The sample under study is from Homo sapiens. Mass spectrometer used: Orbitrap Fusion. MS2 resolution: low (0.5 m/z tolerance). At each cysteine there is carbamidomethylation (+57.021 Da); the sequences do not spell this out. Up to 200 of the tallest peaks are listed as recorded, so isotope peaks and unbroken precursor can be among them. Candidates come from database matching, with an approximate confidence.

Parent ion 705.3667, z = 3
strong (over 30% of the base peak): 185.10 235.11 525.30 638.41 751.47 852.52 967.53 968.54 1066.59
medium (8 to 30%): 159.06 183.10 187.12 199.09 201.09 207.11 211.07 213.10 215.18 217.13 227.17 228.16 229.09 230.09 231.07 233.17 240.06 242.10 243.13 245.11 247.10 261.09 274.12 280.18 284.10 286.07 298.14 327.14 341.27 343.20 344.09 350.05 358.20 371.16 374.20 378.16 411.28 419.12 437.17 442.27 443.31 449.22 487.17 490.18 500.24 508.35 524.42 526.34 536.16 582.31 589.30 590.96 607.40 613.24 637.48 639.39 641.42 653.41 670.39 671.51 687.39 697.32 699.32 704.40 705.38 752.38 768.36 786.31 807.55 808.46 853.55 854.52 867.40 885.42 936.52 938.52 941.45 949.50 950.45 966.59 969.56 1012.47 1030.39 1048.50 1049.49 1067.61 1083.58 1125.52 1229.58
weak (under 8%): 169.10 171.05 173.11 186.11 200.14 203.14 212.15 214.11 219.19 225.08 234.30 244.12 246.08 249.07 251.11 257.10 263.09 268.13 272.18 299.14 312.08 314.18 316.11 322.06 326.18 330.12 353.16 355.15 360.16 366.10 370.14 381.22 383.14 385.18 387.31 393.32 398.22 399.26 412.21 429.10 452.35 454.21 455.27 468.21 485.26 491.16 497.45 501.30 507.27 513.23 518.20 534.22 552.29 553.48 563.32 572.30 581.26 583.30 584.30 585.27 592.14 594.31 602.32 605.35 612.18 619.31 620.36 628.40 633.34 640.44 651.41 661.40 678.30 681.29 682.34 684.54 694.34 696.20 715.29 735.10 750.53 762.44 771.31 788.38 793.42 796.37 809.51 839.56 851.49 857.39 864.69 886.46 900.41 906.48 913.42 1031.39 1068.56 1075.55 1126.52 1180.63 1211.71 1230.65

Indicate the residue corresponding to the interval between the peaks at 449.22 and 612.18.
The spacing comes out at 162.96. That corresponds to tyrosine (Y), residue mass 163.06.

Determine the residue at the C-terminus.
Arginine (R).

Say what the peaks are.
185.10 (y1), 298.14 (y2), 411.28 (y3), 525.30 (y4), 638.41 (y5), 751.47 (y6), 852.52 (y7), 967.53 (y8), 1066.59 (y9), 1229.58 (y10), 235.11 (b2), 449.22 (b4), 612.18 (b5), 885.42 (b7), 1048.50 (b8), 280.18 (y2-H2O), 316.11 (b3-H2O), 681.29 (b6-H2O), 1030.39 (b8-H2O), 207.11 (a2), 159.06 (imm. W), 526.34 (y4 M+1), 639.39 (y5 M+1), 752.38 (y6 M+1), 853.55 (y7 M+1), 886.46 (b7 M+1), 968.54 (y8 M+1), 1049.49 (b8 M+1), 1067.61 (y9 M+1), 1230.65 (y10 M+1)

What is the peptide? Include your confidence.
#1 YAVDYSWYVDTILNLIR[+10.0083] (0.99)